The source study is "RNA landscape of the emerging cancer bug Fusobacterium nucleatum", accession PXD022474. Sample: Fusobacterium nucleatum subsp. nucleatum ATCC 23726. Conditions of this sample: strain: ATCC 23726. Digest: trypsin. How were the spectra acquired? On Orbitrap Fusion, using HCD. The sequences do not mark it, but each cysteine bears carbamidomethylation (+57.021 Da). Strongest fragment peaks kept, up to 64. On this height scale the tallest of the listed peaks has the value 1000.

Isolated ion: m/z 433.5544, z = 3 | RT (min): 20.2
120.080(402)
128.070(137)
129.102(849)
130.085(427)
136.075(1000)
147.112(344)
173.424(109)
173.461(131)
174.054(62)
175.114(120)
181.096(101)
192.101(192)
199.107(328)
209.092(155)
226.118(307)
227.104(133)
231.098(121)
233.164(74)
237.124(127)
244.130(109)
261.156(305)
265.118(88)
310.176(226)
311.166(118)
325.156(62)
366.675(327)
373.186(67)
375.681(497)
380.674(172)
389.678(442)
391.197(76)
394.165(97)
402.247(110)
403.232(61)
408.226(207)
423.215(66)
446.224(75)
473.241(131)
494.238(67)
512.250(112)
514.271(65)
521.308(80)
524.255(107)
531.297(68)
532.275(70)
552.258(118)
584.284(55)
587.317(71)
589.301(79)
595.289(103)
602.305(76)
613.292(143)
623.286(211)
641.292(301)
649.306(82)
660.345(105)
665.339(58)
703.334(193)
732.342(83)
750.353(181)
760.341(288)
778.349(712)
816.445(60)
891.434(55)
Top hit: [+26.0157]-EAEREHIFNK
Conf.: very likely
Close rivals: none in contention
Precursor mass error: -0.1 ppm
Bonds covered: 7 of 9
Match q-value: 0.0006
Protein: Transcription termination/antitermination protein NusA (nusA, D5RDJ3)
Taxon: Fusobacterium nucleatum
Neutral mass: 1297.641 Da
Residues the ladder does not order: E1-A2, E3-R4
Interpreted peaks:
* 147.112 = y1
* 261.156 = y2
* 408.226 = y3
* 521.308 = y4
* 227.104 = b2
* 512.250 = b4
* 641.292 = b5
* 778.349 = b6
* 389.678 = b6++
* 891.434 = b7
* 446.224 = b7++
* 129.102 = y1-H2O
* 130.085 = y1-NH3
* 244.130 = y2-NH3
* 391.197 = y3-NH3
* 209.092 = b2-H2O
* 494.238 = b4-H2O
* 623.286 = b5-H2O
* 760.341 = b6-H2O
* 380.674 = b6-H2O++
* 128.070 = a1
* 199.107 = a2
* 613.292 = a5
* 750.353 = a6
* 120.080 = imm F